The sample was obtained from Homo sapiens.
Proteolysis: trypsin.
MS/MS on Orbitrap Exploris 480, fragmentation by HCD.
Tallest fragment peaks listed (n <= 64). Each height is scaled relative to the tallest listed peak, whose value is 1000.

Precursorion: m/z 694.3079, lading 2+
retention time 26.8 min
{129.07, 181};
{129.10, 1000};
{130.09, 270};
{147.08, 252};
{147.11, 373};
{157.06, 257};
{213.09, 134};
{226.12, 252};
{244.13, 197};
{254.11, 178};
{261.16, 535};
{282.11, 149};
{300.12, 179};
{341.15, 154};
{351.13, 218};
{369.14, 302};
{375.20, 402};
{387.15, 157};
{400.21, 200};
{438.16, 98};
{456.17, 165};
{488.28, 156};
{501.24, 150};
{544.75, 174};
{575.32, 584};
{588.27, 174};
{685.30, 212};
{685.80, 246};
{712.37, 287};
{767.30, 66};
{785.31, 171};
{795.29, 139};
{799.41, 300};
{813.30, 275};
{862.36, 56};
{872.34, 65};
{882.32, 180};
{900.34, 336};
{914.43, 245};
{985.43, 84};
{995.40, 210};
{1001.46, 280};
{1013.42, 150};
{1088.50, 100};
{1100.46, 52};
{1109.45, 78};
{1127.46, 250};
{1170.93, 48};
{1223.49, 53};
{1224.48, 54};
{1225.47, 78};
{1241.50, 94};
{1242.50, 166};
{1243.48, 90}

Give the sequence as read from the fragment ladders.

Precursor (2+) at m/z 694.3079: neutral mass 1386.601 Da.

y ions: C-terminus first, starting mass water plus a proton (19.018):
y1 147.11: +128.09 = K
y2 261.16: +114.05 = N
y3 375.20: +114.04 = N
y4 488.28: +113.08 = L/I
y5 575.32: +87.04 = S
y6 712.37: +137.05 = H
y7 799.41: +87.04 = S
y8 914.43: +115.02 = D
y9 1001.46: +87.03 = S
y10 1088.50: +87.04 = S
From the end of the y ladder to the whole peptide (MH+): 299.11 = a stretch that the mass alone does not identify

Take a proton (1.007) as the start and read the b series from the N-terminus:
b2 213.09: +212.08 = possibly D + P (order not shown)
b3 300.12: +87.03 = S
b4 387.15: +87.03 = S
b? 813.30: +426.15 = a stretch that the mass alone does not identify
b? 900.34: +87.04 = S
b? 1013.42: +113.08 = L/I
b? 1127.46: +114.04 = N
b? 1241.50: +114.04 = N
Final b -> MH+ less water: 128.10 = K

What the steps support is <212.08>SSSDSHSLNNK; they leave the rest open. L stands for leucine or isoleucine, which have the same mass.

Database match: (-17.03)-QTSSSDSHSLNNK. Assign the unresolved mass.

- (-17.03)-QT: calculated 212.080, observed 212.08
Total: 1386.601 Da calculated, 1386.601 Da from the precursor.

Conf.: confident
Peak annotations: y1-H2O 129.10; y1-NH3 130.09; y1 147.11; b2 213.09; y2-NH3 244.13; y2 261.16; b3-H2O 282.11; b3 300.12; b4-H2O 369.14; y3 375.20; b4 387.15; y7^2+ 400.21; b5-H2O 456.17; y4 488.28; y9^2+ 501.24; y10^2+ 544.75; y5 575.32; y11^2+ 588.27; precursor-H2O^2+ 685.30; precursor-NH3^2+ 685.80; y6 712.37; a8 785.31; b8-H2O 795.29; y7 799.41; b8 813.30; a9 872.34; b9-H2O 882.32; b9 900.34; y8 914.43; b10-H2O 995.40; y9 1001.46; b10 1013.42; y10 1088.50; b11-H2O 1109.45; b11 1127.46; b12-H2O 1223.49; b12-NH3 1224.48; b12-NH3 13C 1225.47; b12 1241.50